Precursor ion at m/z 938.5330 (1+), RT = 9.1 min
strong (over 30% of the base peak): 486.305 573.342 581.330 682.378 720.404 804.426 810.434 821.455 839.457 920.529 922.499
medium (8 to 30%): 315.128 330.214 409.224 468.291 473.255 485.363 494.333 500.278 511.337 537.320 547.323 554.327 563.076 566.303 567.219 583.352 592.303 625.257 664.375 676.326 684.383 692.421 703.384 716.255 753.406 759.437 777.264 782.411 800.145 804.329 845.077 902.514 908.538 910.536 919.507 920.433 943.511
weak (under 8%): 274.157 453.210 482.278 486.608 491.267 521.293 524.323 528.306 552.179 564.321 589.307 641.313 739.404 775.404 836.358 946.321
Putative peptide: KQTKSFTV
Estimated confidence: 99%
Next best: nothing close
Modified residues: none
Molecular formula: C42H71N11O13
Calculated mass: 937.5233 Da
Precursor error: +2.6 ppm
Backbone bonds with an ion: 7 of 7
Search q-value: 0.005
Organism: Homo sapiens
Annotation: a3 at 330.214, b4-H2O at 468.291, b4 at 486.305, b5 at 573.342, y5 at 581.330, y6-H2O at 664.375, y6 at 682.378, b6-NH3 at 703.384, b6 at 720.404, b7-NH3 at 804.426, y7 at 810.434, b7 at 821.455, precursor-H2O at 920.529

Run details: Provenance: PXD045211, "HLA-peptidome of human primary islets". Derived from Homo sapiens. Note that the peptides were measured with no protease digestion. Data were collected on timsTOF SCP.